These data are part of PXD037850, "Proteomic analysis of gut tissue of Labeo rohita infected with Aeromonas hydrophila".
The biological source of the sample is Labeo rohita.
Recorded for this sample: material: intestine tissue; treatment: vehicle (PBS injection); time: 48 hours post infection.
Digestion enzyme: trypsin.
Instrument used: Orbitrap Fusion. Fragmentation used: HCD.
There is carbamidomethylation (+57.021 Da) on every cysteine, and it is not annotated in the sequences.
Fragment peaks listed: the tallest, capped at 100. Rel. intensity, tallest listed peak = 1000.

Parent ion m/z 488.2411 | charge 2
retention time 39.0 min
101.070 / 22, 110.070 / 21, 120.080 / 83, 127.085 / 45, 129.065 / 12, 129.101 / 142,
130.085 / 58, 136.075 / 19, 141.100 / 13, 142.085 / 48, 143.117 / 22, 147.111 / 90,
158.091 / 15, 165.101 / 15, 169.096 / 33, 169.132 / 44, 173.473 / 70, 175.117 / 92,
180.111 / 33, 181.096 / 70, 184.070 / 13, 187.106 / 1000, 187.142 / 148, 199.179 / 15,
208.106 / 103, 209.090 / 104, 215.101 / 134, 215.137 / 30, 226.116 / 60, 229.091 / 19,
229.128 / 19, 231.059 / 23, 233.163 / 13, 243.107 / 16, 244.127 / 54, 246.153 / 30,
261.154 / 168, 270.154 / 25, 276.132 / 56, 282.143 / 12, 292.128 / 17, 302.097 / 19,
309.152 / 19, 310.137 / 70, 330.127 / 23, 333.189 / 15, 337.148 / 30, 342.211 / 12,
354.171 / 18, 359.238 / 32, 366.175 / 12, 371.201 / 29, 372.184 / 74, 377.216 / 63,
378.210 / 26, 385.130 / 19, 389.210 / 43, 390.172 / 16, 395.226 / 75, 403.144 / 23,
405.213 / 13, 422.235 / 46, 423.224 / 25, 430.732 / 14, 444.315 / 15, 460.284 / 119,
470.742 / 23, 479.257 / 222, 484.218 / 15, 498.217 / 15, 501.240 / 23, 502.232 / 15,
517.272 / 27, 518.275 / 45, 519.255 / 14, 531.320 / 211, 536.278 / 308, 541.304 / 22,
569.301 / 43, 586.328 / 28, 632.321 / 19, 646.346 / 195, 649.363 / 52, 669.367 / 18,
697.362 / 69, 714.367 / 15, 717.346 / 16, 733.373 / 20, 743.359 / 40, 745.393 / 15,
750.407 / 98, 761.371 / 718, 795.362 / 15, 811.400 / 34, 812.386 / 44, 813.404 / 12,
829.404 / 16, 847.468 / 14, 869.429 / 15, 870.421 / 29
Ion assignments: 175.12 [y1 +R]; 246.15 [y2 +A]; 359.24 [y3 +L]; 460.28 [y4 +T]; 531.32 [y5 +A]; 646.35 [y6 +D]; 761.37 [y7 +D]; 215.10 [b2 +DV]; 330.13 [b3 +D]; 158.09 [y1-NH3]; 229.13 [y2-NH3]; 342.21 [y3-NH3]; 743.36 [y7-H2O]; 372.18 [y7-H2O++]; 187.11 [a2]; 187.14 [internal-TL-CO]; 215.14 [internal-TL]; 231.06 [internal-DD]; 302.10 [internal-DDA]; 403.14 [internal-DDAT]
Leading candidate: DVDDATLAR 0.99
Molecular formula: C39H66N12O17
Mass error: +0.8 ppm
Matched intensity: 47%
Protein: Peripherin (ROHU_029982, A0A498M1K6)
Protein positions: 186-194
Taxon: Labeo rohita